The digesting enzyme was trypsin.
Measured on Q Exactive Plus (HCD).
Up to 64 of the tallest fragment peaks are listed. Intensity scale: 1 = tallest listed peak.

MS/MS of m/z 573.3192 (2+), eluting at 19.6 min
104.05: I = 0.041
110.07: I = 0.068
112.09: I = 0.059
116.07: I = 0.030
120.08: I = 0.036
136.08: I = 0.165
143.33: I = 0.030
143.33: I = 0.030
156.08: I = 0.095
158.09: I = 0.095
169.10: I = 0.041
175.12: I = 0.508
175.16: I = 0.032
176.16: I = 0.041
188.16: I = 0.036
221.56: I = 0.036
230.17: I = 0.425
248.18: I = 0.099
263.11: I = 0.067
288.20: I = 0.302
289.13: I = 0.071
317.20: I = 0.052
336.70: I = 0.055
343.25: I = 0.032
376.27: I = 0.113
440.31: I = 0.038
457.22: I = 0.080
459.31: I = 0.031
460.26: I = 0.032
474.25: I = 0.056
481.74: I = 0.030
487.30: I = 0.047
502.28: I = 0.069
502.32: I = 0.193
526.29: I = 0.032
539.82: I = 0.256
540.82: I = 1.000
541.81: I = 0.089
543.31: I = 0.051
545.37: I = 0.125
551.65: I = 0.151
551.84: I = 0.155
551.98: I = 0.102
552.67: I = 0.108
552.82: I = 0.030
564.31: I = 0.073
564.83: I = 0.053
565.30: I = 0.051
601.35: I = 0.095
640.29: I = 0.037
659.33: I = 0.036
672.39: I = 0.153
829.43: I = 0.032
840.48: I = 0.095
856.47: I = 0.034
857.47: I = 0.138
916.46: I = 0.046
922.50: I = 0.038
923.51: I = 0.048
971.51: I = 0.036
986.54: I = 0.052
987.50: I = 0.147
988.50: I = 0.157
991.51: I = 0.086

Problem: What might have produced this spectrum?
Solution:
1) [TMT6plex]-SGINAPAMR, probability 0.99

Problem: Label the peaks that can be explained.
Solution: 175.12 [y1], 230.17 [cleaved tag], 672.39 [b5], 158.09 [y1-NH3], 840.48 [b7], 601.35 [b4], 457.22 [y4-NH3], 564.31 [prec-H2O++], 289.13 [y2-NH3], 112.09 [imm. R-NH3], 474.25 [y4], 317.20 [b1], 487.30 [b3], 104.05 [imm. M], 659.33 [y6], 971.51 [b8], 829.43 [y8], 459.31 [a3]

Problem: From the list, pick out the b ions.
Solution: b1, b3, b4, b5, b7 and b8.

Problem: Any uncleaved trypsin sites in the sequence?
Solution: Missed cleavages: none.

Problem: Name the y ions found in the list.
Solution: y1, y4, y6 and y8.